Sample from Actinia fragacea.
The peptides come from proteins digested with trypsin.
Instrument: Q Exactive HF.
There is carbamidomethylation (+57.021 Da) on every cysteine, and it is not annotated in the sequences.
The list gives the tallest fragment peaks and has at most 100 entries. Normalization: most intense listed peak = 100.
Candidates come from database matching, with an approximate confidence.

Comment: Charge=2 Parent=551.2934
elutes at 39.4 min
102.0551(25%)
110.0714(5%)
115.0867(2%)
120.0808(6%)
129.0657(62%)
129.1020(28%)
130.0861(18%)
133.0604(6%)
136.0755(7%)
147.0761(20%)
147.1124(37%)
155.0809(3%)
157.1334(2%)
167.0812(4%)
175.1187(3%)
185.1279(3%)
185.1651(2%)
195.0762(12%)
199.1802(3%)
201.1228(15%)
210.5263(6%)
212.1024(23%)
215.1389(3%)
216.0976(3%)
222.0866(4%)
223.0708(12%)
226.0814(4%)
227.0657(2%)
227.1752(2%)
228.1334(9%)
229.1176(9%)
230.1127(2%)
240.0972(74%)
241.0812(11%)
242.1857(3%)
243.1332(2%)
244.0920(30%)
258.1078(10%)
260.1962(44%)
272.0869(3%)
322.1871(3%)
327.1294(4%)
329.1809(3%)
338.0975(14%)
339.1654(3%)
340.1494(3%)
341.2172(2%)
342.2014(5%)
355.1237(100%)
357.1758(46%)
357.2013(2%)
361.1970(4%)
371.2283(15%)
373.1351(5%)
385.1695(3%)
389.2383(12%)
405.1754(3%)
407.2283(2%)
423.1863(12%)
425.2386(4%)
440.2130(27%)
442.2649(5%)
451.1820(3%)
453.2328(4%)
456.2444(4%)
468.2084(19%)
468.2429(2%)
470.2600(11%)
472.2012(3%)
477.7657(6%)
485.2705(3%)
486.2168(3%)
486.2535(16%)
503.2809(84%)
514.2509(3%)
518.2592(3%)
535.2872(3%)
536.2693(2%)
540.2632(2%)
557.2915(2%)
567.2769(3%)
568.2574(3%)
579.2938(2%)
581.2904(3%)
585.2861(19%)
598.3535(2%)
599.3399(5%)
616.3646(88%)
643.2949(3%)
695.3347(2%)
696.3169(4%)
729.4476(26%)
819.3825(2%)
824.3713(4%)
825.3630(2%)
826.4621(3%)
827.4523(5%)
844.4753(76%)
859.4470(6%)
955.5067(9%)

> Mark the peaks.
147.1124 is y1, 260.1962 is y2, 389.2383 is y3, 503.2809 is y4, 616.3646 is y5, 729.4476 is y6, 844.4753 is y7, 258.1078 is b2, 373.1351 is b3, 486.2168 is b4, 129.1020 is y1-H2O, 130.0861 is y1-NH3, 242.1857 is y2-H2O, 371.2283 is y3-H2O, 485.2705 is y4-H2O, 486.2535 is y4-NH3, 598.3535 is y5-H2O, 599.3399 is y5-NH3, 826.4621 is y7-H2O, 827.4523 is y7-NH3, 955.5067 is y8-NH3, 477.7657 is y8-H2O²⁺, 240.0972 is b2-H2O, 241.0812 is b2-NH3, 355.1237 is b3-H2O, 468.2084 is b4-H2O, 581.2904 is b5-H2O, 695.3347 is b6-H2O, 696.3169 is b6-NH3, 824.3713 is b7-H2O, 825.3630 is b7-NH3, 102.0551 is a1, 230.1127 is a2, 199.1802 is LI-CO internal, 201.1228 is DL-CO internal, 215.1389 is EI-CO internal, 216.0976 is QD-CO internal, 227.1752 is LI internal, 228.1334 is IN internal, 229.1176 is DL internal, 243.1332 is EI internal, 244.0920 is QD internal, 341.2172 is LIN internal, 342.2014 is DLI internal, 357.1758 is QDL internal, 456.2444 is DLIN internal, 470.2600 is QDLI internal

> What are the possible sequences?
* EQDLINEIK (near certain)

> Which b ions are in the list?
b2, b3 and b4.

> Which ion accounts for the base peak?
At m/z 355.1237 the ion is b3-H2O, which denotes the first 3 residues (EQD), charge 1+ after loss of water.

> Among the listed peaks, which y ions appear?
y1, y2, y3, y4, y5, y6 and y7.